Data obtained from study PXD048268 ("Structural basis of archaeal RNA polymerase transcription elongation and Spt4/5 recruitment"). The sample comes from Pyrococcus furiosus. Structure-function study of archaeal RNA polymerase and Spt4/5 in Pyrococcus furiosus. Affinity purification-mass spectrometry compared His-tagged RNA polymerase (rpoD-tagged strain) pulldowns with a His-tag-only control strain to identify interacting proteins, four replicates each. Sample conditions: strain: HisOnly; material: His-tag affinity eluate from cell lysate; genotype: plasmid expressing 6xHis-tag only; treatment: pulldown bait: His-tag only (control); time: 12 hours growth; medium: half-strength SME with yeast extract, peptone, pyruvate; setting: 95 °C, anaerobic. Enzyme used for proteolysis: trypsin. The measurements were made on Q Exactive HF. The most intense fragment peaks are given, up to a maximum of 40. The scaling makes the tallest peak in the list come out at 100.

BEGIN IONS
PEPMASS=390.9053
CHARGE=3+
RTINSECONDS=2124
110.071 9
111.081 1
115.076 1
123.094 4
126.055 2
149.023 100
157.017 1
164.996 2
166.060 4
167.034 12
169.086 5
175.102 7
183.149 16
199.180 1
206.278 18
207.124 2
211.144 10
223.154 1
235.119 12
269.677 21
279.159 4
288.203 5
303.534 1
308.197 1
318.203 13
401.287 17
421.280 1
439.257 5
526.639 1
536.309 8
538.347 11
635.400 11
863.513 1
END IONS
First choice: PPIIDPHILR
Estimated probability: 99%
PTMs: none | Chemical formula: C55H91N15O13 | Precursor error: +1.7 ppm | Explained intensity: 34% | Protein: Transcriptional regulator (PFDSM3638_01660, A0A5C0XML4) | Position in protein: 2-11 | Taxon: Pyrococcus furiosus | Measured neutral mass: 1169.694 Da | Order not fixed by the main ion series: P1-I3, L9-R10
Interpreted peaks: 269.68 = y4(2+); 401.29 = y3; 318.20 = y5(2+); 635.40 = y5; 538.35 = y4; 110.07 = Imm-H; 536.31 = b5; 439.26 = internal-PIID; 288.20 = y2; 308.20 = b3; 863.51 = y7; 421.28 = b4